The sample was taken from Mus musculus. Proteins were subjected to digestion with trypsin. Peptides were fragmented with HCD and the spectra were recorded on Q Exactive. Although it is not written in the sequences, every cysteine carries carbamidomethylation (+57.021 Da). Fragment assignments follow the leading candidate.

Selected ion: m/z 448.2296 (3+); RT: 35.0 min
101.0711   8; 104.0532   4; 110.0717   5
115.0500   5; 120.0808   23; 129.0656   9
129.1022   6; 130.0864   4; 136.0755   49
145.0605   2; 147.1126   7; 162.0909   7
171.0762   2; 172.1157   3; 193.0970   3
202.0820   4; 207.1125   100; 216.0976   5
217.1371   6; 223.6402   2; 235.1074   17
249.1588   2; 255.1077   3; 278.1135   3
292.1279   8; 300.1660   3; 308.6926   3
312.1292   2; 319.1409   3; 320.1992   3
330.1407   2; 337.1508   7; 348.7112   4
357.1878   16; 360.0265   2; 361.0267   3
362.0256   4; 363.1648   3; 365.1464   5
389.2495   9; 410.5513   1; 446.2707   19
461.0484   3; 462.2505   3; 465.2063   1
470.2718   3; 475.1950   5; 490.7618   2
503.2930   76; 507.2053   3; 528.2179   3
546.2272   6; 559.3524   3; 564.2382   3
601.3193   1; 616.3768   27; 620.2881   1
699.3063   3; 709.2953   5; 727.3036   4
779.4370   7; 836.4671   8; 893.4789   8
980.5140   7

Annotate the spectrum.
y1+ +K (147.1126) | y2+ +K(+114.04) (389.2495) | y3+ +G (446.2707) | y3++ (223.6402) | y4+ +G (503.2930) | y5+ +I (616.3768) | y5++ (308.6926) | y6+ +Y (779.4370) | y7+ +G (836.4671) | y8+ +G (893.4789) | y9+ +S (980.5140) | y9++ (490.7618) | b2+ +SF (235.1074) | b3+ +G (292.1279) | b4+ +A (363.1648) | b7+ +SGG (564.2382) | b8+ +Y (727.3036) | y1-H2O+ (129.1022) | y1-NH3+ (130.0864) | b7-H2O+ (546.2272) | b8-H2O+ (709.2953) | a2+ (207.1125) | a8+ (699.3063) | internal GA-CO (101.0711) | internal GG (115.0500) | internal GA (129.0656) | internal SG (145.0605) | internal SGG (202.0820) | internal GAS (216.0976) | internal GGY (278.1135) | internal GK(+114.04) (300.1660) | internal GGK(+114.04) (357.1878) | internal SGGY (365.1464) | internal IGGK(+114.04) (470.2718) | imm. F (120.0808) | imm. Y (136.0755)

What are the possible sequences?
SFGASGGYIGGK(+114.04)K (0.99)

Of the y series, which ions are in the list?
y1, y2, y3, y4, y5, y6, y7, y8 and y9.

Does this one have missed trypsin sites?
It has none.

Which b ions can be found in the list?
b2, b3, b4, b7 and b8.